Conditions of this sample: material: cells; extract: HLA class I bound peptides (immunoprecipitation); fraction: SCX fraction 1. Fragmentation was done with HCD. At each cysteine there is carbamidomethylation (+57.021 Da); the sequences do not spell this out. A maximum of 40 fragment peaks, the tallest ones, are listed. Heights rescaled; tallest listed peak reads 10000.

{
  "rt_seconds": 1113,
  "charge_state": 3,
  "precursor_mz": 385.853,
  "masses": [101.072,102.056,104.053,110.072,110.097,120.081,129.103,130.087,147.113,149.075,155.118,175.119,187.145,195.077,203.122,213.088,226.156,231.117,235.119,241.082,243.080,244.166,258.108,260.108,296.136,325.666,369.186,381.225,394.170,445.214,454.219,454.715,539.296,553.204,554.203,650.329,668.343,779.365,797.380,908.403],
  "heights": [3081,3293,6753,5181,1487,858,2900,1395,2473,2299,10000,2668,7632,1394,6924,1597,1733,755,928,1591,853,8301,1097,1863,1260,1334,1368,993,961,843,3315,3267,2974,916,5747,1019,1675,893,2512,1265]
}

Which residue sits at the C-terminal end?
Lysine, symbol K.

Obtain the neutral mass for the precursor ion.
Neutral mass = 3 × (m/z − 1.00728) = 1154.537 Da.

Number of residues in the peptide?
Peptide length = 10 residues.

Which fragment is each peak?
ion	m/z
y2	244.17
a2	203.12
immonium M	104.05
immonium H	110.07
y8-H2O 2+	454.22
immonium E	102.06
y8-NH3 2+	454.72
immonium Q	101.07
y5	539.30
y1-H2O	129.10
y7	797.38
y1	147.11
int(MQ)	260.11
y2-H2O	226.16
y6	668.34
y1-NH3	130.09
y6-H2O 2+	325.67
y8-NH3	908.40
int(GTH)	296.14
int(QE)	258.11
y6-H2O	650.33
y3	381.23
int(HP)	235.12
y7-H2O	779.37
b2	231.12

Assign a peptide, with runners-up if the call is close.
VMQEQ[+0.9840]GTHPK [very high, 99%]